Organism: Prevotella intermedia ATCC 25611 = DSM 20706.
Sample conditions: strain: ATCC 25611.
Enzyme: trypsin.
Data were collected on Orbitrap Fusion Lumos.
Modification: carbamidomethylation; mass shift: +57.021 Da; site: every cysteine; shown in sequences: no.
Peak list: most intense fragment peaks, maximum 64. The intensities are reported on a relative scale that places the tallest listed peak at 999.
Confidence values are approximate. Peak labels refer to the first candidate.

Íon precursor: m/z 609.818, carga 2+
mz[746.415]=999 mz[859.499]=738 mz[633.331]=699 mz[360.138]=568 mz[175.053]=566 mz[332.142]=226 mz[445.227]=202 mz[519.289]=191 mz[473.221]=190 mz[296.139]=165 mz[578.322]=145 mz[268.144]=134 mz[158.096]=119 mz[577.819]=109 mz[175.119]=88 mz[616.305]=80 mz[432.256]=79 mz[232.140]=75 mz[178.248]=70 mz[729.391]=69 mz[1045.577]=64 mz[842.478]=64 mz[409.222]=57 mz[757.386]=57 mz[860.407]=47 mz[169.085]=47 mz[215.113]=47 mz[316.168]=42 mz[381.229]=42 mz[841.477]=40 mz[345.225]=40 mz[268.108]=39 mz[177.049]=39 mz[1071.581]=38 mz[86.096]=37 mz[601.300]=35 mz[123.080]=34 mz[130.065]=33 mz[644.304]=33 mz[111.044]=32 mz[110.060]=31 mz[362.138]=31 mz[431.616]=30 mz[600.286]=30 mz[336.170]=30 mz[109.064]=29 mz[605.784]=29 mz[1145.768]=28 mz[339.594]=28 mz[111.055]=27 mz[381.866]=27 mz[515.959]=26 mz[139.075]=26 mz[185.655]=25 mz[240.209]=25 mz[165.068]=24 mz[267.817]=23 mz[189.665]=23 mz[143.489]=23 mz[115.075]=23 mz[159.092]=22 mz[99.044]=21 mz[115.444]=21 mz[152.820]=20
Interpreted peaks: 175.12 [y1], 232.14 [y2], 345.23 [y3], 432.26 [y4], 519.29 [y5], 633.33 [y6], 746.42 [y7], 859.50 [y8], 1045.58 [y9], 360.14 [b2], 473.22 [b3], 215.11 [y2-NH3], 616.31 [y6-NH3], 729.39 [y7-NH3], 842.48 [y8-NH3], 332.14 [a2], 445.23 [a3], 601.30 [precursor-NH3++], 86.10 [imm L/I], 159.09 [imm W]
Top candidate: (ac)-MWLINSSIGR
Confidence: confident
Also possible: none close
Mods: acetylation on the N-terminus
Theoretical neutral mass: 1217.6227 Da
Intensity explained: 64%
Backbone bonds with an ion: 9 of 9
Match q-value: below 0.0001